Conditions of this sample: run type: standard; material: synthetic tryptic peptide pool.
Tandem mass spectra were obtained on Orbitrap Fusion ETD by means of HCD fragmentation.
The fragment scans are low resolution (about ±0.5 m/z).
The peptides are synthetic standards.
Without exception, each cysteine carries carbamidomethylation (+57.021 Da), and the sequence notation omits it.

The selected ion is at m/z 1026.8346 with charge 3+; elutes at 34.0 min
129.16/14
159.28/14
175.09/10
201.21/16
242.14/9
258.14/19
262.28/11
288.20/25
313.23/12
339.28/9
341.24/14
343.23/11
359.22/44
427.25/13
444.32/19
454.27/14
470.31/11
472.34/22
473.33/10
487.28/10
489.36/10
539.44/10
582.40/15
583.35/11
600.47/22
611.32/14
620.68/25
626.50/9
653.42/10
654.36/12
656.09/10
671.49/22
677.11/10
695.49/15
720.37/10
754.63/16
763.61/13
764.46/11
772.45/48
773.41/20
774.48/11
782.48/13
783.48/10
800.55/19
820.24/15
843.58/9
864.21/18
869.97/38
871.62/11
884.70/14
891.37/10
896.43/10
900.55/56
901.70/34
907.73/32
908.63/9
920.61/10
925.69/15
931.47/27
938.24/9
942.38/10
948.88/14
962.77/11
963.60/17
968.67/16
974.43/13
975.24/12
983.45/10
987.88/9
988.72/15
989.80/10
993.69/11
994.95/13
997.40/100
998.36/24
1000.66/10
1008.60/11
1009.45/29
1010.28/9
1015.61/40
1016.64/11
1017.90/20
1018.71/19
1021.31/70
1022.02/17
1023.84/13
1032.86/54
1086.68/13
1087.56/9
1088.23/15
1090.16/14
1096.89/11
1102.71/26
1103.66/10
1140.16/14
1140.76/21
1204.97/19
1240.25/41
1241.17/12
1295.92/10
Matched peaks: 175.09: y1, 262.28: y2, 772.45: y6, 843.58: y7, 900.55: y8, 1102.71: y10, 763.61: y14^2, 820.24: y15^2, 884.70: y16^2, 997.40: y18^2, 1096.89: y20^2, 1140.16: y21^2, 1204.97: y22^2, 1240.25: y23^2, 869.97: y24^3, 907.73: y25^3, 288.20: b3, 359.22: b4, 472.34: b5, 600.47: b6, 671.49: b7, 800.55: b8, 1086.68: b11, 920.61: b18^2, 1090.16: b21^2, 341.24: b4-H2O, 582.40: b6-H2O, 653.42: b7-H2O, 654.36: b7-NH3, 782.48: b8-H2O, 444.32: a5 or b9^2, 1015.61: y9 or b10, 1032.86: y19^2 or b20^2, 1021.31: precursor-H2O^3, 159.28: immonium W, 773.41: y6 M+1, 901.70: y8 M+1, 1087.56: b11 M+1, 1103.66: y10 M+1
Ranked matches:
  TGEALQAESQAPKELSQAHSDGAPLWNSR, probability 0.99
Modified residues: none
Calculated monoisotopic mass: 3077.4803 Da
Precursor error: +0.6 ppm
Matched intensity: 55%
Neutral mass: 3077.482 Da
Residues the ladder does not order: T1-E3, Q10-A11, P12-K13, S16-A18, S20-D21, P24-N27